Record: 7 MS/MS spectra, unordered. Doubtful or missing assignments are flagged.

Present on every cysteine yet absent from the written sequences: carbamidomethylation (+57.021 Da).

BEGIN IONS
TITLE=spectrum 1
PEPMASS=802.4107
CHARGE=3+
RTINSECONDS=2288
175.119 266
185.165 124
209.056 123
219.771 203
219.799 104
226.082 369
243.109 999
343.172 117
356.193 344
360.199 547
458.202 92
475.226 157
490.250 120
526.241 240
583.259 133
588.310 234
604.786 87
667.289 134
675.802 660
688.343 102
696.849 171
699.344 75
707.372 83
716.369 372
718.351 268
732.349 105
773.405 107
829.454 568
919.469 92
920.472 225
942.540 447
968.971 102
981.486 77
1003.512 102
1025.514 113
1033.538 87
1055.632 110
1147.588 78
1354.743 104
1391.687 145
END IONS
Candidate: NQILNLTTDNANILLQIDNAR + a potassium ion in place of a proton (+37.956 Da) (site open) - 0.90
Labelled peaks:
- 175.119: y1
- 226.082: b2-17
- 243.109: b2
- 343.172: y3-17
- 356.193: b3
- 360.199: y3
- 458.202: y4-17
- 475.226: y4
- 588.310: y5
- 699.344: y6-17
- 716.369: y6
- 829.454: y7
- 942.540: y8
- 968.971: y17^2
- 1025.514: y18^2
- 1354.743: y12

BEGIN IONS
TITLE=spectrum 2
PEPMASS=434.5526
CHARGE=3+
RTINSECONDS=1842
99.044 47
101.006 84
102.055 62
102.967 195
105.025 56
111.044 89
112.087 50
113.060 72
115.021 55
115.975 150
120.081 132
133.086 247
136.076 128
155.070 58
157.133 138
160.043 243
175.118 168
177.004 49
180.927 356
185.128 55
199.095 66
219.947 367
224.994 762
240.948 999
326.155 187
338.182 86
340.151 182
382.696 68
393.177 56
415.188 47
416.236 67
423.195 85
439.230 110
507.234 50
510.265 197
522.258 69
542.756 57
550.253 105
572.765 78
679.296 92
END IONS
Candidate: LALDVEIATYR and a calcium ion in place of two protons (+37.947 Da), position not fixed by the fragments - 0.90
Labelled peaks:
- 102.055: imm(E)
- 112.087: imm(R-17)
- 136.076: imm(Y)
- 157.133: a2
- 175.118: y1
- 185.128: b2
- 338.182: y2
- 439.230: y3
- 510.265: y4
- 522.258: a5
- 550.253: b5
- 679.296: b6

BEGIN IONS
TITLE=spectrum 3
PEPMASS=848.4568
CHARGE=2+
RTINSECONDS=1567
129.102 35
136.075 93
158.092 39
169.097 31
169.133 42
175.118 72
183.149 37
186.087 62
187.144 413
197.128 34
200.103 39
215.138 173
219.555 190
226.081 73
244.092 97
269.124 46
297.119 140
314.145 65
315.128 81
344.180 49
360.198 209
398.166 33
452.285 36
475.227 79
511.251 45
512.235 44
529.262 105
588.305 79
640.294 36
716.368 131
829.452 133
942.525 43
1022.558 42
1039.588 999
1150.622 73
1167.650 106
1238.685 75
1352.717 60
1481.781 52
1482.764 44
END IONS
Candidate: TIENAQPILQIDNAR - 0.99
Specificity: one end was not made by the enzyme
Labelled peaks:
- 158.092: y1-17
- 175.118: y1
- 186.087: int NA
- 187.144: a2
- 197.128: b2-18
- 200.103: int AQ
- 215.138: b2
- 226.081: int EN-18
- 244.092: int EN
- 297.119: int ENA-18
- 314.145: int NAQ
- 315.128: int ENA
- 344.180: b3
- 360.198: y3
- 452.285: int QPIL
- 475.227: y4
- 511.251: b5-18
- 512.235: b5-17
- 529.262: b5
- 588.305: y5
- 640.294: b6-17
- 716.368: y6
- 829.452: y7
- 942.525: y8
- 1022.558: y9-17
- 1039.588: y9
- 1150.622: y10-17
- 1167.650: y10
- 1238.685: y11
- 1352.717: y12
- 1481.781: y13

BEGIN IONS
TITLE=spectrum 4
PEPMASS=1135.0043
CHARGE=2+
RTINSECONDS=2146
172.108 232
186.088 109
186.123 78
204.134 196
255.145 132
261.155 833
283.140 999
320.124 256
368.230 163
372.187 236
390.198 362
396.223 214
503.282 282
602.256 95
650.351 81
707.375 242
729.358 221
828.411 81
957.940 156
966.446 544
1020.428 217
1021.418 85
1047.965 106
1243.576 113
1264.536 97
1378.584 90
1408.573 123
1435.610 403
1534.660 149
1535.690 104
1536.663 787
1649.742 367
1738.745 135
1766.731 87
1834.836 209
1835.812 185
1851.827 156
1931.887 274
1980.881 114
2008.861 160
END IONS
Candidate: not identified

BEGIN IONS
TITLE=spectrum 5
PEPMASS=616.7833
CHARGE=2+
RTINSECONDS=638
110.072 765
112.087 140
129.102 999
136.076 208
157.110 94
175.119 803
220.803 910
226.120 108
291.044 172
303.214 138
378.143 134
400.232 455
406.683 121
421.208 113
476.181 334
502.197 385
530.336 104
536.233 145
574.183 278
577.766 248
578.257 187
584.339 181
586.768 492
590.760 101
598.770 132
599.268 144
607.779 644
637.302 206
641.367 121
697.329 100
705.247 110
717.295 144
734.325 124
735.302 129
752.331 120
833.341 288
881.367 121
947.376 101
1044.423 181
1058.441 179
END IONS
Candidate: KYEDEINKR plus a calcium ion in place of two protons (+37.947 Da), site not determined - 0.90
Labelled peaks:
- 112.087: imm(R-17)
- 136.076: imm(Y)
- 157.110: y1-18
- 175.119: y1
- 303.214: y2
- 400.232: y3-17
- 406.683: y6^2
- 421.208: b3
- 530.336: y4
- 536.233: b4
- 607.779: precursor-18^2
- 697.329: y5
- 1058.441: b8

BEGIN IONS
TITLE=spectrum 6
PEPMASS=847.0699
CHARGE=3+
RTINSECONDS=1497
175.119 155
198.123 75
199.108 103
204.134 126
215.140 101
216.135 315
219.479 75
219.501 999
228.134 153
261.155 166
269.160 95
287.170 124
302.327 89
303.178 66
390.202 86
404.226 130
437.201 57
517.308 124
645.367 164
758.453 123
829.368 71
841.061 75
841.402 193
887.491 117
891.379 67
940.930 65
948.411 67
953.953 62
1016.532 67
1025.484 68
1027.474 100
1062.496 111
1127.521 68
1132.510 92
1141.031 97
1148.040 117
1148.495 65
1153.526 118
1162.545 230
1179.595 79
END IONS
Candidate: SKAEAESLYQSKYEELQITAGR with a calcium ion in place of two protons (+37.947 Da); the site is not settled - 0.90
Labelled peaks:
- 175.119: y1
- 198.123: b2-18
- 199.108: b2-17
- 215.140: int IT
- 216.135: b2
- 269.160: b3-18
- 287.170: b3
- 303.178: y3
- 404.226: y4
- 517.308: y5
- 645.367: y6
- 758.453: y7
- 841.061: precursor-18^3
- 841.402: precursor-17^3
- 887.491: y8
- 891.379: b15^2
- 1016.532: y9
- 1062.496: y18^2
- 1153.526: y20-18^2
- 1162.545: y20^2
- 1179.595: y10

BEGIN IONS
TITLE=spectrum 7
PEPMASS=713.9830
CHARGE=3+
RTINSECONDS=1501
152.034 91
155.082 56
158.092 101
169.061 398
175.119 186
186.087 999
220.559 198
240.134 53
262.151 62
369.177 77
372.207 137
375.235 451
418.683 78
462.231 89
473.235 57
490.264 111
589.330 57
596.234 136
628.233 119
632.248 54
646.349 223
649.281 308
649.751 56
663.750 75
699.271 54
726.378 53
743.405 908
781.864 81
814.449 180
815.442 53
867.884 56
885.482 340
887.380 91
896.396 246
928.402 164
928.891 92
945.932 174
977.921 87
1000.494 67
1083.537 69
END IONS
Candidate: GQVGGDVNVEM[+15.9949]DAAPGVDLSR plus a calcium ion in place of two protons (+37.947 Da), site not determined - 0.90
Labelled peaks:
- 155.082: int PG
- 158.092: a2
- 169.061: b2-17
- 175.119: y1
- 186.087: b2
- 240.134: int AAP
- 262.151: y2
- 369.177: int PGVD
- 372.207: y7^2
- 375.235: y3
- 473.235: y4-17
- 490.264: y4
- 589.330: y5
- 646.349: y6
- 726.378: y7-17
- 743.405: y7
- 814.449: y8
- 885.482: y9
- 896.396: y18-64^2
- 928.402: y18^2
- 945.932: y19-64^2
- 977.921: y19^2
- 1000.494: y10
- 1083.537: y11-64

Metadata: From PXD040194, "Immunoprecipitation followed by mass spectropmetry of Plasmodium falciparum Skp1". The sample is from Plasmodium falciparum 3D7. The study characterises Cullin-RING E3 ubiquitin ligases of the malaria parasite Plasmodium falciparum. Proteolysis: trypsin. Acquired on Q Exactive HF with HCD.